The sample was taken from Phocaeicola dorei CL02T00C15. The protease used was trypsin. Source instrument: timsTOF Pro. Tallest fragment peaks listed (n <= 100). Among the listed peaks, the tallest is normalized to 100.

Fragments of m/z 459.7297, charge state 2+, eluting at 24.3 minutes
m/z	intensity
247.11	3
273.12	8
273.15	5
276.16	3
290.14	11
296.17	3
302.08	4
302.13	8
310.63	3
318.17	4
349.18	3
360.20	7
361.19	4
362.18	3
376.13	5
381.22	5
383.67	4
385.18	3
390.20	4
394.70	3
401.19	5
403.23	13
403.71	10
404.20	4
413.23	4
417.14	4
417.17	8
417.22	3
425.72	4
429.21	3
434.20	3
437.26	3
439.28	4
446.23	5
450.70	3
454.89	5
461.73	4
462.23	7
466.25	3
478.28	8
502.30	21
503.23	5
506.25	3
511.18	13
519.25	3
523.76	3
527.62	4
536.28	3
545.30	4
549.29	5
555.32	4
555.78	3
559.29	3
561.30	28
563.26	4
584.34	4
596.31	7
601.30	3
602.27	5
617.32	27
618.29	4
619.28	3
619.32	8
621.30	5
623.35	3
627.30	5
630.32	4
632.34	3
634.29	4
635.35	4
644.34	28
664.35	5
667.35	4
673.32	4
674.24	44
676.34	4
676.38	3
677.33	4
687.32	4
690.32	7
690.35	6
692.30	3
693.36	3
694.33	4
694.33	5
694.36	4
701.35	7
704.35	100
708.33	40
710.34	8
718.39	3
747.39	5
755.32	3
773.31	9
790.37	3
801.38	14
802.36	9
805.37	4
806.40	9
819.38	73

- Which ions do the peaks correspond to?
  y6 704.35
y7 819.38
y5 617.32
y4 502.30
y7-18 801.38
y3 403.23
y2 290.14
y7-17 802.36
b3 302.13
b4 417.17
y2-17 273.12
y7-18^2 401.19

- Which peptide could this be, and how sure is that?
  VDSDVIDR
Confidence: 99%

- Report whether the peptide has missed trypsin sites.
  None.